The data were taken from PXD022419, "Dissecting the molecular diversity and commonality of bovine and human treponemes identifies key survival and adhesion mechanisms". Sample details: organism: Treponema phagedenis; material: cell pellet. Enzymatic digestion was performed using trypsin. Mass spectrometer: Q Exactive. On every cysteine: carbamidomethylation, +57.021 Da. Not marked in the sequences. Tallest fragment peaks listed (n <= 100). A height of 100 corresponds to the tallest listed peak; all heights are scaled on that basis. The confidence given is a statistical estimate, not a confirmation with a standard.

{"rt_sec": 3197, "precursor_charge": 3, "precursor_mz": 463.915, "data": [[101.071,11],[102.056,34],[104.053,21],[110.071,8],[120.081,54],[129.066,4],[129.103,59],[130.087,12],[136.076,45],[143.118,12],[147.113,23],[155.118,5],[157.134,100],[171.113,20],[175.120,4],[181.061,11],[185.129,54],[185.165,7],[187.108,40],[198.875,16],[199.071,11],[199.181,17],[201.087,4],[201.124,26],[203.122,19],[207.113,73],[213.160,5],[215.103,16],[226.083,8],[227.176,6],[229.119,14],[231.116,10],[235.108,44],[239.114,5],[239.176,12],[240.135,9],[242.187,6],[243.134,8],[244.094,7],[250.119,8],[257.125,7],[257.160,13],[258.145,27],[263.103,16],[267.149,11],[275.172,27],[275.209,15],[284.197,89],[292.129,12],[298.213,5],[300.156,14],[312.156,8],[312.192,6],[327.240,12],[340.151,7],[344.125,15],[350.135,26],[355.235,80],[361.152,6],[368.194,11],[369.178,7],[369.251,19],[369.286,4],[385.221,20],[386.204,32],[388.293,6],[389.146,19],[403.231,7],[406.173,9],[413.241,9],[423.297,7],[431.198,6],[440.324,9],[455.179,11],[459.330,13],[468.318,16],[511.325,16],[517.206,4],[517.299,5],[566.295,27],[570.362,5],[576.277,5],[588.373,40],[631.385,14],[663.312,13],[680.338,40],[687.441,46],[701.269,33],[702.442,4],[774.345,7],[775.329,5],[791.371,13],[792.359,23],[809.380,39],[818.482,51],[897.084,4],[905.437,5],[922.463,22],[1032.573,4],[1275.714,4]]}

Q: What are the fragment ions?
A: 129.103 is y1-18, 818.482 is y7, 687.441 is y6, 588.373 is y5, 102.056 is a1, 147.113 is y1, 104.053 is M immonium, 275.209 is y2, 459.330 is y4, 130.087 is y1-17, 455.179 is b4-18, 340.151 is b3-18, 388.293 is y3, 570.362 is y5-18, 1032.573 is y9

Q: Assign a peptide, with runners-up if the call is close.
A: EDIDVMVEALKK - very high, 98%
Probable second peptide in the scan: ALVAIIENYQQK (3+), giving 185.129 is b2, 275.172 is y2, 284.197 is b3, 355.235 is b4, 403.231 is y3, 468.318 is b5, 566.295 is y4, 680.338 is y5, 809.380 is y6, 922.463 is y7